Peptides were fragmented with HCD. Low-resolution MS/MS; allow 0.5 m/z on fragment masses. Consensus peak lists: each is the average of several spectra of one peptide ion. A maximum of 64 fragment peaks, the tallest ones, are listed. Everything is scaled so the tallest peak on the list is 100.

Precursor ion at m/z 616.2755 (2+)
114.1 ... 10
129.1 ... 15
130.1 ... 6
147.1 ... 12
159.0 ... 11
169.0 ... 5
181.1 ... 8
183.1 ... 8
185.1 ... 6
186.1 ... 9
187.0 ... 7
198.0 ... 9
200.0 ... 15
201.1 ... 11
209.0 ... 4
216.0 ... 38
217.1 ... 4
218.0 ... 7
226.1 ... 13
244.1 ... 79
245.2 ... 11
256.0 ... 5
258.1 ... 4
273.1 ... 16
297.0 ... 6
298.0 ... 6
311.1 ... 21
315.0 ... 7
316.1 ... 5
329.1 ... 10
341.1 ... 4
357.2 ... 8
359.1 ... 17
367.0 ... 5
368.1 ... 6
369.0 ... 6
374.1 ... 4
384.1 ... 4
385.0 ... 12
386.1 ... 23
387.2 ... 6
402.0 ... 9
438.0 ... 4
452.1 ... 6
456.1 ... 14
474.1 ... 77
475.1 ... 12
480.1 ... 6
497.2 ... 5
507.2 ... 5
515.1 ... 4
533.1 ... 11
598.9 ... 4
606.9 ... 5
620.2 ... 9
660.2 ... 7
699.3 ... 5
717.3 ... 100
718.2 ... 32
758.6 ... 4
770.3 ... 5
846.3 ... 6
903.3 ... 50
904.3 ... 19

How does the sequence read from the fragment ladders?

With m/z 616.2755 and charge 2+, the precursor has a neutral mass of 1230.536 Da.

We read the y series from the C-terminus, starting from water plus a proton (19.018):
y1 147.1: +128.1 = K/Q
y2 244.1: +97.0 = P
y3 359.1: +115.0 = D
y5 533.1: +174.0 = possibly A + C, or S + S
y6 620.2: +87.1 = S
y7 717.3: +97.1 = P
y8 846.3: +129.0 = E
y9 903.3: +57.0 = G
Step from the final y ion to the whole peptide (MH+): 328.2 = a stretch that the mass alone does not identify

Start at 1.007 (a proton) and follow the b series from the N-terminus:
b1 114.1: +113.1 = a mass that would fit L/I
b3 329.1: +215.0 = possibly K/Q + S, or N + T
b4 386.1: +57.0 = G
b5 515.1: +129.0 = E

Sequence with mass gaps: <113.1><215.0>GEPS<174.0>DP(K/Q).

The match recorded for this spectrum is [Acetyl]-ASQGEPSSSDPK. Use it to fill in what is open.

Gap 113.1 -> [Acetyl]-A (113.048)
Gap 215.0 -> SQ (215.091)
Gap 174.0 -> SS (174.064)
Whole peptide: calculated 1230.536 Da, measured 1230.536.

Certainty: 0.99
Interpreted peaks: y7 717.3; y2 244.1; y9 903.3; y7 13C 718.2; b4 386.1; b3-H2O 311.1; y9 13C 904.3; y3 359.1; y2-H2O 226.1; y1 147.1; y5 533.1; b1 114.1; b3 329.1; y6 620.2; b2-H2O 183.1; y9 2+ 452.1; b4 13C 387.2; b4-H2O 368.1; y8 846.3; b5-H2O 497.2; b5 515.1; y3-H2O 341.1